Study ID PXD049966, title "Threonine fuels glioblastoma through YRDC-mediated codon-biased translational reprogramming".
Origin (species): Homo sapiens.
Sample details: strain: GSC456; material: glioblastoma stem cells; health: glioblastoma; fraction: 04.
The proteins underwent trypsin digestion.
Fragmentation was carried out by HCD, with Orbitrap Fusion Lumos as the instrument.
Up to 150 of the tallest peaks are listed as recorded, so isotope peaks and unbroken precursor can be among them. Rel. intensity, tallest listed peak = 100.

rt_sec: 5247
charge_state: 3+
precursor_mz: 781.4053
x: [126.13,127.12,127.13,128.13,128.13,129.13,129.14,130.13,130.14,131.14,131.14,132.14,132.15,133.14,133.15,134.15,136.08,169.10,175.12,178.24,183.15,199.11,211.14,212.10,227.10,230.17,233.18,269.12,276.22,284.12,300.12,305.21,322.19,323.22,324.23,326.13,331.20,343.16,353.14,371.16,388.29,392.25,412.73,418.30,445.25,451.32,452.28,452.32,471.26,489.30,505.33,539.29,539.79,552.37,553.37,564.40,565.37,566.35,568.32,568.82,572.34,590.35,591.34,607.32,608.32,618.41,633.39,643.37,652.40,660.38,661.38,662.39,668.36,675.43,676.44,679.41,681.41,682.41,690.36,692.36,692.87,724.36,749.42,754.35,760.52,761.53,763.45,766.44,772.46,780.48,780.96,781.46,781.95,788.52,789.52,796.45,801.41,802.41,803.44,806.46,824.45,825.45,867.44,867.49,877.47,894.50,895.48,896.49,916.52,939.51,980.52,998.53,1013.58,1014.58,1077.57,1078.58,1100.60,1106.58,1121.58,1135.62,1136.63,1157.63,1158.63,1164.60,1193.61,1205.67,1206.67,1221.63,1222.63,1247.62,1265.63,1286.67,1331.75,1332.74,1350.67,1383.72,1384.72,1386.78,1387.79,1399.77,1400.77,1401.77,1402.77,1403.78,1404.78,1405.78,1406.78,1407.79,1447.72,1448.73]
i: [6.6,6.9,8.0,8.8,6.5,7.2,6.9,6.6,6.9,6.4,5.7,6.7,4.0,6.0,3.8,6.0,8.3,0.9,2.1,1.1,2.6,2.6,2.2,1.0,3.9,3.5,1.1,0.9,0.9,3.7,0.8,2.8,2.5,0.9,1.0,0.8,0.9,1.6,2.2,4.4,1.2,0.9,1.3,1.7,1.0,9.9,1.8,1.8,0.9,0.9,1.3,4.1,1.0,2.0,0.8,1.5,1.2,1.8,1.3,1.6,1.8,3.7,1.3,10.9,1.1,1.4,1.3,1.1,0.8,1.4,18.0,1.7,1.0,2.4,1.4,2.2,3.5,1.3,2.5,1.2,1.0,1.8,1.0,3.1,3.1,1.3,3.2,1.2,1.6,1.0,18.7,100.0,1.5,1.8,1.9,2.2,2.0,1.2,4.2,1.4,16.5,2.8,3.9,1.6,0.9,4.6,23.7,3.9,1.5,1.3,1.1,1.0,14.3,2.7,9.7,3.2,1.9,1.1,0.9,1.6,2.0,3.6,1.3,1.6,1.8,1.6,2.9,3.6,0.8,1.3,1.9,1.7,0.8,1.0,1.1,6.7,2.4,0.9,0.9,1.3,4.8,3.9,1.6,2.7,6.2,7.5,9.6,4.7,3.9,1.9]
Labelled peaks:
175.12 y1
607.32 y5
754.35 y6
867.44 y7
980.52 y8
1077.57 y9
539.29 y9(2+)
1164.60 y10
1221.63 y11
1350.67 y12
1447.72 y13
724.36 y13(2+)
489.30 b2
590.35 b3
661.38 b4
824.45 b5
895.48 b6
1121.58 b8
1265.63 b10
690.36 y6-CH4SO
803.44 y7-CH4SO
916.52 y8-CH4SO
1013.58 y9-CH4SO
1100.60 y10-CH4SO
1157.63 y11-CH4SO
1286.67 y12-CH4SO
1383.72 y13-CH4SO
692.36 y13-CH4SO(2+)
572.34 b3-H2O
643.37 b4-H2O
877.47 b6-H2O
1247.62 b10-H2O
633.39 a4
796.45 a5
867.49 a6
284.12 int PEG
324.23 int PIL
371.16 int PEGS
471.26 int PILM[+15.9949]
568.32 int PILM[+15.9949]P
136.08 immonium Y
305.21 cleaved tag
126.13 tag reporter
127.12 tag reporter
127.13 tag reporter
128.13 tag reporter
128.13 tag reporter
129.13 tag reporter
129.14 tag reporter
130.13 tag reporter
130.14 tag reporter
131.14 tag reporter
131.14 tag reporter
132.14 tag reporter
132.15 tag reporter
133.14 tag reporter
133.15 tag reporter
134.15 tag reporter
539.79 y9(2+)+i
608.32 y5+i
662.39 b4+i
692.87 y13-CH4SO(2+)+i
825.45 b5+i
896.49 b6+i
1014.58 y9-CH4SO+i
1078.58 y9+i
1158.63 y11-CH4SO+i
1222.63 y11+i
1384.72 y13-CH4SO+i
1448.73 y13+i
Call: [+304.2071]-PSTAYAPEGSPILM[+15.9949]PAYTR
Estimated confidence: 99%
Calculated mass: 2341.1949 Da; Precursor error: -0.3 ppm; Intensity explained: 52%; Bond coverage: 14 of 18; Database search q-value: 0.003; Protein match: Oxaloacetate tautomerase FAHD1, mitochondrial (FAHD1, Q6P587); Residues: 45-63; Protein's organism: Homo sapiens; Observed mass: 2341.194 Da; Residues the ladder does not order: P1-S2, P15-T18